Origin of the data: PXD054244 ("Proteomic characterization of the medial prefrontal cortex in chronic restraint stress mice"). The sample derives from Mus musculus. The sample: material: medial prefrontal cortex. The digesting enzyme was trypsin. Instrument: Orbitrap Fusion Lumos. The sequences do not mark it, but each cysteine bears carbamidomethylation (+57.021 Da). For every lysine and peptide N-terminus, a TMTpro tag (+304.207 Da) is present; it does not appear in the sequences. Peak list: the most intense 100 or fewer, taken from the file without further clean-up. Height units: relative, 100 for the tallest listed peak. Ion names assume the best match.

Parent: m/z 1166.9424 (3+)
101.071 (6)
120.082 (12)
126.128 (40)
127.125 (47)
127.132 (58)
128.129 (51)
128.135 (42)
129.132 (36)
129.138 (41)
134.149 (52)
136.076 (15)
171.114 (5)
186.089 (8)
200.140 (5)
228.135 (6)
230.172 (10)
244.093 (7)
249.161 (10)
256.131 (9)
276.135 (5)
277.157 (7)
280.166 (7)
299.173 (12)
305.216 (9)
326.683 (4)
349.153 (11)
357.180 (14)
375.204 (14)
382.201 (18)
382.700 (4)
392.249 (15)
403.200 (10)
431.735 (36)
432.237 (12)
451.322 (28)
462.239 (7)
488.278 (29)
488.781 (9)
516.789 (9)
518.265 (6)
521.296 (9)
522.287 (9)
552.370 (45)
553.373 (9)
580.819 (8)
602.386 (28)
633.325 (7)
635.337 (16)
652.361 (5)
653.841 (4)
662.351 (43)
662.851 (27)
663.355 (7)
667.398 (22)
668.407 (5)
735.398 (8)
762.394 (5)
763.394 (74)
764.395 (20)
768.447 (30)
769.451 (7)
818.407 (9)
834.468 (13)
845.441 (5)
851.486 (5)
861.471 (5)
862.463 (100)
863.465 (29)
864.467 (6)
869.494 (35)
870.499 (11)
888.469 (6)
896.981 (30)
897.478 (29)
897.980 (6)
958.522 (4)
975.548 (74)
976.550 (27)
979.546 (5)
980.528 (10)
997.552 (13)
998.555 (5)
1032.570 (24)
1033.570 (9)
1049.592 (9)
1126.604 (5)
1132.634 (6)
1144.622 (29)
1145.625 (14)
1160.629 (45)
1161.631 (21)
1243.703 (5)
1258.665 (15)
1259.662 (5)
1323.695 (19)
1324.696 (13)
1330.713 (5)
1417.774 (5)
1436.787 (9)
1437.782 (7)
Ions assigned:
451.322 y1
552.370 y2
667.398 y3
768.447 y4
869.494 y5
997.552 y6
1144.622 y7
1243.703 y8
1330.713 y9
392.249 b1
521.296 b2
635.337 b3
763.394 b4
862.463 b5
975.548 b6
1032.570 b7
1160.629 b8
1323.695 b9
1436.787 b10
851.486 y5-H2O
979.546 y6-H2O
980.528 y6-NH3
1126.604 y7-H2O
845.441 b5-NH3
958.522 b6-NH3
735.398 a4
834.468 a5
1132.634 a8
171.114 internal LG
186.089 internal GQ
200.140 internal QV-CO
228.135 internal QV
244.093 internal EN
249.161 internal YI-CO
276.135 internal FQ
277.157 internal YI
299.173 internal LGQ
349.153 internal GQY
357.180 internal IEN
375.204 internal VFQ
403.200 internal LMSA
462.239 internal LGQY
101.071 Q immonium
120.082 F immonium
136.076 Y immonium
305.216 tag ion
126.128 tag reporter
127.125 tag reporter
127.132 tag reporter
128.129 tag reporter
128.135 tag reporter
129.132 tag reporter
129.138 tag reporter
134.149 tag reporter
553.373 y2 isotope
668.407 y3 isotope
764.395 b4 isotope
769.451 y4 isotope
863.465 b5 isotope
864.467 b5 2nd isotope
870.499 y5 isotope
976.550 b6 isotope
998.555 y6 isotope
1033.570 b7 isotope
1145.625 y7 isotope
1161.631 b8 isotope
1324.696 b9 isotope
1437.782 b10 isotope
Rank 1: SENQVLGQYIENLMSASSVFQTTDTK - high
Modified residues: only the fixed ones
Elemental formula: C139[13C]14H246N34[15N]4O52S
Error: +6.0 ppm
Explained intensity: 77%
Bond coverage: 19 of 25
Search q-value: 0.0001
Source protein: Short coiled-coil protein (Scoc, Q78YZ6)
Location: 96-121
Precursor neutral mass: 3497.805 Da